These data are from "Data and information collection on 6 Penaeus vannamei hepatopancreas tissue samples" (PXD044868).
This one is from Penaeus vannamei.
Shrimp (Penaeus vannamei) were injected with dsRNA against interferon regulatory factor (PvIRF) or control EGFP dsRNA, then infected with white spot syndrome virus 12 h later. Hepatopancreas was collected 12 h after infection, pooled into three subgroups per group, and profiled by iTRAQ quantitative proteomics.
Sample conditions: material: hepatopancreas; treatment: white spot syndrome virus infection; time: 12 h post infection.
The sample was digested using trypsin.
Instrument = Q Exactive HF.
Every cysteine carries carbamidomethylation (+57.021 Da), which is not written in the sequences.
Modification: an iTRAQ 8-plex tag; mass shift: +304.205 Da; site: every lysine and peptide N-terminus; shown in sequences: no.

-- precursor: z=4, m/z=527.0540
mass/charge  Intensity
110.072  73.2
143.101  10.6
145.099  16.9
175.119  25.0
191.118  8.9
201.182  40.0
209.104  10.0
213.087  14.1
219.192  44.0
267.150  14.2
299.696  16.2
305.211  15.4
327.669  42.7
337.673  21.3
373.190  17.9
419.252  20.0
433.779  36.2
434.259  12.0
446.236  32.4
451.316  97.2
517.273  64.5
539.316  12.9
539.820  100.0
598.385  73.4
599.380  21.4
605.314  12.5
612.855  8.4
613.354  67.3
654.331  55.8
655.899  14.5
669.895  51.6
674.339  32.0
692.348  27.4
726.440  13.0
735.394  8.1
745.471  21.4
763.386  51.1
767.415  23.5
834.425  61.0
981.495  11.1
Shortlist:
1) EKPDFIIHAAAER	very high
Modifications: only the fixed ones
Monoisotopic mass: 2104.1890 Da
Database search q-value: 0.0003
Measured neutral mass: 2104.187 Da
Residues the ladder does not order: P3-D4, A10-E12
Explained peaks: 110.07: H immonium | 175.12: y1 | 209.10: internal HA | 213.09: internal PD | 305.21: whole tag | 327.67: y6²⁺ | 433.78: b2²⁺ | 434.26: b1 | 446.24: y4 | 517.27: y5 | 539.82: b4²⁺ | 613.35: b5²⁺ | 654.33: y6 | 669.90: b6²⁺ | 726.44: b7²⁺ | 767.42: y7